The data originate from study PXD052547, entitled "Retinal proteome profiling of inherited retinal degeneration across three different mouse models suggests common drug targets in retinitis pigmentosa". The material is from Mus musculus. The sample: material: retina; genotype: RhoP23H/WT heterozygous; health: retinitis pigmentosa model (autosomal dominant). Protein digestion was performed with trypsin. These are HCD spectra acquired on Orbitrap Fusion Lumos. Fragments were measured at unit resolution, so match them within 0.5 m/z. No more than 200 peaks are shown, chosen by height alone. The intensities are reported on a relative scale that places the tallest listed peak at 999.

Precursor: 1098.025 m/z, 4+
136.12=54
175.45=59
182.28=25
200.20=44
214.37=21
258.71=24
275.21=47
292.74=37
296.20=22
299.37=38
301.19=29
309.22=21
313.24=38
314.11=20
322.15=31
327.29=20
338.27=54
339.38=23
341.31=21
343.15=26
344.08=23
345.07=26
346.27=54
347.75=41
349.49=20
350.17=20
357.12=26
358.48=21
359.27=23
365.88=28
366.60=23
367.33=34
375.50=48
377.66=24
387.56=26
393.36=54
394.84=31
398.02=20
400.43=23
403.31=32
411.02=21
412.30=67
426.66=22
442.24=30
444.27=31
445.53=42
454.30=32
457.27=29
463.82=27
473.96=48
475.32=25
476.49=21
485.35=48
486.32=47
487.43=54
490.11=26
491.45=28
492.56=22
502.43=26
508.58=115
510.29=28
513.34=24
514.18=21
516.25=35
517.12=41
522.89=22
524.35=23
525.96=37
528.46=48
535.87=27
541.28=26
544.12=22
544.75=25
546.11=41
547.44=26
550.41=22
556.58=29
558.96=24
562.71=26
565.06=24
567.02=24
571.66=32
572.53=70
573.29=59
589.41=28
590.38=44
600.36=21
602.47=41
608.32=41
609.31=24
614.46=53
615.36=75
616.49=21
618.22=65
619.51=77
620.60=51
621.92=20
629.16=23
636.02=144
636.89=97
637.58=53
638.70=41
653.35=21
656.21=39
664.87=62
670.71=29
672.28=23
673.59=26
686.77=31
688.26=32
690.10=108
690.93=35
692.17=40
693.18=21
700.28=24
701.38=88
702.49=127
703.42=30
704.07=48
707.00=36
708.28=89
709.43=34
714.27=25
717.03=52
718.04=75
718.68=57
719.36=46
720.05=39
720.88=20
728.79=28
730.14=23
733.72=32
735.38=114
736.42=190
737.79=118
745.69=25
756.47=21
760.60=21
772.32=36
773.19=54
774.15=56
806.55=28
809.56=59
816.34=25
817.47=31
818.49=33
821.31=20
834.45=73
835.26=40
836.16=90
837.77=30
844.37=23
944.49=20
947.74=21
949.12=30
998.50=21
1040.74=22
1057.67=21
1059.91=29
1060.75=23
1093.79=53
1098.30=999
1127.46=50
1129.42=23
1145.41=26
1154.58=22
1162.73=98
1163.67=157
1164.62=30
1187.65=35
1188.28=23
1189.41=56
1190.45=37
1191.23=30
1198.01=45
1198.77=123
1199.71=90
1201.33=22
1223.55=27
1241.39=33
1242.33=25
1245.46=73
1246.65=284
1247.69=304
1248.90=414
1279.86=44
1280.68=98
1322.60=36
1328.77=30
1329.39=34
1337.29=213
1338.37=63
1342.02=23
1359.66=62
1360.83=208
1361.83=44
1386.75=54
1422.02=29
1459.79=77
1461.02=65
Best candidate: no confident match